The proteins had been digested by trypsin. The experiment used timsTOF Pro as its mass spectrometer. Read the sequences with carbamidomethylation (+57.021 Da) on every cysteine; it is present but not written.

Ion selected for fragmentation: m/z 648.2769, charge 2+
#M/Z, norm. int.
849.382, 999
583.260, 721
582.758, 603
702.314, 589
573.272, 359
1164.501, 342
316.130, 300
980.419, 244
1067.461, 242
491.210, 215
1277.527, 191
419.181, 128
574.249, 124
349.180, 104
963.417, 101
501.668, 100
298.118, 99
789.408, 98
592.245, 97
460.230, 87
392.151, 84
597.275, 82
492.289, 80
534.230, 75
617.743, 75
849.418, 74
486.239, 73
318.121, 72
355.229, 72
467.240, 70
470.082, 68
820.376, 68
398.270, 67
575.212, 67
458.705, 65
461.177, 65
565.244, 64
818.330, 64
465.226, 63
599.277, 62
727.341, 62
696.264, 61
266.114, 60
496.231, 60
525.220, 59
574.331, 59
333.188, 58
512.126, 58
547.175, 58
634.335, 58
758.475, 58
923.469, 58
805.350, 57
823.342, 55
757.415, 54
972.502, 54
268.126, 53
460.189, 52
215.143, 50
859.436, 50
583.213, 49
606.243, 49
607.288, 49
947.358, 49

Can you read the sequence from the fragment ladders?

The precursor's neutral mass is 1294.539 Da, given m/z 648.2769 and charge 2+.

The y series is read from the C-terminus and starts from water plus a proton (19.018):
y? 349.180: +330.162 = an unassigned stretch
y? 486.239: +137.059 = H
y? 573.272: +87.033 = S
y? 702.314: +129.042 = E
y? 849.382: +147.068 = F
y? 980.419: +131.037 = M
y? 1067.461: +87.042 = S
y? 1164.501: +97.040 = P
Mass difference, last y ion to MH+: 131.05 = M

Series: b; read from: N-terminus; start: a proton (1.007):
b? 316.130: +315.123 = perhaps E + W (order unknown)
b? 947.358: +631.228 = an unassigned stretch
Whole peptide (MH+, less water) minus the last b ion: 330.18 = an unassigned stretch

That gives MPSMFESH{330.162}; these steps do not settle the rest.

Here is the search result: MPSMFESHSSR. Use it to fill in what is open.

330.162: SSR, 330.165 by calculation
Its calculated mass is 1294.543 Da, and the precursor gives 1294.539.

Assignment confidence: 0.99
Fragment ions: 298.12 (b3-H2O), 316.13 (b3), 349.18 (y3), 486.24 (y4), 525.22 (y9-H2O 2+), 534.23 (y9 2+), 573.27 (y5), 574.25 (y10-NH3 2+), 582.76 (y10 2+), 583.26 (y10 2+ isotope), 702.31 (y6), 849.38 (y7), 947.36 (b8), 980.42 (y8), 1067.46 (y9), 1164.50 (y10)